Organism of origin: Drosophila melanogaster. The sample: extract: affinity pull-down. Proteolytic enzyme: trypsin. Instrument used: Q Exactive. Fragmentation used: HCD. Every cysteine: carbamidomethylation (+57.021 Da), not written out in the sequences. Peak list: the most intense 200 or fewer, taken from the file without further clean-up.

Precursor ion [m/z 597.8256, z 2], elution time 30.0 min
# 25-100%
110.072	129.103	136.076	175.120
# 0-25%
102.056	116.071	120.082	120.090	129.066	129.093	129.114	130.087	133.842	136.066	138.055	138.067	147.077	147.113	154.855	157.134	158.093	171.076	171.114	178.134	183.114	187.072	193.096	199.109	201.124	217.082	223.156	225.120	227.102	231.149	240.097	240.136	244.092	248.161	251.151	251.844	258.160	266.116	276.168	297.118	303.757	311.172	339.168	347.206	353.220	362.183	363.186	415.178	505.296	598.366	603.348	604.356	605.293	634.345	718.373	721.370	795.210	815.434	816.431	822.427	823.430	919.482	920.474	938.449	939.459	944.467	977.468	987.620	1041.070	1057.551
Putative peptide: KFPTSEGSLTK (confidence 90%)
PTMs: none; Calculated mass: 1193.6292 Da; Mass error: +6.2 ppm; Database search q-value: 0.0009; Taxon: Drosophila melanogaster; Neutral mass: 1193.637 Da; Residues the ladder does not order: K1-F2, G7-L9
Ion assignments: 102.056 [imm. E] | 120.082 [imm. F] | 129.103 [y1-H2O] | 130.087 [y1-NH3] | 147.113 [y1] | 248.161 [y2] | 258.160 [b2-H2O] | 276.168 [b2] | 505.296 [y5] | 634.345 [y6] | 721.370 [y7] | 822.427 [y8] | 823.430 [y8 isotope] | 919.482 [y9]